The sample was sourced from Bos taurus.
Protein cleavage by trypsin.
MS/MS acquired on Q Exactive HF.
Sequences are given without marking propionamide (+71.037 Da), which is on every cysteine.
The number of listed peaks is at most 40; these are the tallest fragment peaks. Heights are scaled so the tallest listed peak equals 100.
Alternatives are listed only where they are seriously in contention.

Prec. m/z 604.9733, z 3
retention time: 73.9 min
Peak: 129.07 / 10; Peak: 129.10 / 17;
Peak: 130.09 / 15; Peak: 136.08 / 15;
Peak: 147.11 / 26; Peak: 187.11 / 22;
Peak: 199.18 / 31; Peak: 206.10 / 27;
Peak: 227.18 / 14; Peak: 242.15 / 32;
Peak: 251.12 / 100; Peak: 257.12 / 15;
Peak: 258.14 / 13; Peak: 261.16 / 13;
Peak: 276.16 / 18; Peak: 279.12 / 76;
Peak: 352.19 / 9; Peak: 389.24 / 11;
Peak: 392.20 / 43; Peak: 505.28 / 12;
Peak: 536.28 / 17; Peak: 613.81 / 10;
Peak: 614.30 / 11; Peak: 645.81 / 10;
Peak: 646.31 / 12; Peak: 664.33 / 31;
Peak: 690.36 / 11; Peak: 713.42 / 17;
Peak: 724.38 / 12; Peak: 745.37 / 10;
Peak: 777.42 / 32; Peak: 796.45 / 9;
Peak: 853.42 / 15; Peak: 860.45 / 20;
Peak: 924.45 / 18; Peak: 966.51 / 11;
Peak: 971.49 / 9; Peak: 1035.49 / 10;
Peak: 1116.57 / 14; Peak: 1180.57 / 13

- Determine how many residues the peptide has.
  Number of residues: 15.

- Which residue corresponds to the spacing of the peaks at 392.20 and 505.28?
  They sit 113.08 apart, and that matches leucine or isoleucine (L/I) (residue mass 113.08).

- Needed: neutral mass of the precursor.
  Multiplying (m/z − 1.00728) by 3 gives a neutral mass of 1811.898 Da.

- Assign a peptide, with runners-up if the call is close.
  1) MFLLQGAQM(+15.99)LQM(+15.99)LEK: 0.99

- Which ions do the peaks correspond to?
  147.11 is y1; 276.16 is y2; 389.24 is y3; 536.28 is y4; 664.33 is y5; 777.42 is y6; 924.45 is y7; 1180.57 is y10; 279.12 is b2; 392.20 is b3; 505.28 is b4; 690.36 is b6; 129.10 is y1-H2O; 130.09 is y1-NH3; 258.14 is y2-H2O; 713.42 is y6-CH4SO; 860.45 is y7-CH4SO; 1035.49 is y8-NH3; 1116.57 is y10-CH4SO; 645.81 is y11-H2O^2+; 251.12 is a2; 129.07 is internal-GA; 199.18 is internal-LL-CO; 227.18 is internal-LL; 242.15 is internal-LQ; 257.12 is internal-QGA; 261.16 is internal-FL; 646.31 is y11-H2O^2+ M+1

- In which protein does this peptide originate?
  Glycine N-acyltransferase (GLYAT, Q2KIR7), residues 1 to 15 (not unique: other genes encoding it, 1).

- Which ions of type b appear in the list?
  b2, b3, b4 and b6.